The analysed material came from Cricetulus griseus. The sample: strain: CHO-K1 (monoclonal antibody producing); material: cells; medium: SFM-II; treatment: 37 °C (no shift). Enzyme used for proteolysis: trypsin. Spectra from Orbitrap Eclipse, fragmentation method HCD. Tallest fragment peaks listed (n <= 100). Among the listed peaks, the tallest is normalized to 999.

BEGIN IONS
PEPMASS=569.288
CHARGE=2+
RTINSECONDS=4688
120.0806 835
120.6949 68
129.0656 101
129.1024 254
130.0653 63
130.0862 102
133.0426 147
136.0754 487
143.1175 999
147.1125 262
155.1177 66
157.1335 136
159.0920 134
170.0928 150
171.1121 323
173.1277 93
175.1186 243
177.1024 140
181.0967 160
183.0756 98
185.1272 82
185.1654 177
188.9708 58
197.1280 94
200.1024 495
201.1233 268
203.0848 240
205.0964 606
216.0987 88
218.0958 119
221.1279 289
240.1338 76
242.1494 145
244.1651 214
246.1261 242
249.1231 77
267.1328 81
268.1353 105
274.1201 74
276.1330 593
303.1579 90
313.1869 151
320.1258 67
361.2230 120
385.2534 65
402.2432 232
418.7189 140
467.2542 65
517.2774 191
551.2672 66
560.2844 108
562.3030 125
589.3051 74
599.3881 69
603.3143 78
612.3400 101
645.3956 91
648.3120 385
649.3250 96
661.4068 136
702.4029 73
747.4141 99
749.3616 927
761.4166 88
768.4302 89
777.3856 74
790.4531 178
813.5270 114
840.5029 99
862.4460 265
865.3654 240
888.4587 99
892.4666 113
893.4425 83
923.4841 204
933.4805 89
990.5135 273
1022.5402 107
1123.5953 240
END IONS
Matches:
#1 FGALTMDGGLR | 99%
Molecular formula: C49H80N14O15S
Bonds covered: 8 of 10
Peak identities:
| m/z | ion |
|---|---|
| 120.08 | immonium F |
| 175.12 | y1 |
| 177.10 | a2 |
| 205.10 | b2 |
| 242.15 | int. GAL |
| 276.13 | b3 |
| 402.24 | y4 |
| 517.28 | y5 |
| 560.28 | precursor-H2O²⁺ |
| 648.31 | y6 |
| 749.36 | y7 |
| 862.45 | y8 |
| 933.48 | y9 |
| 990.51 | y10 |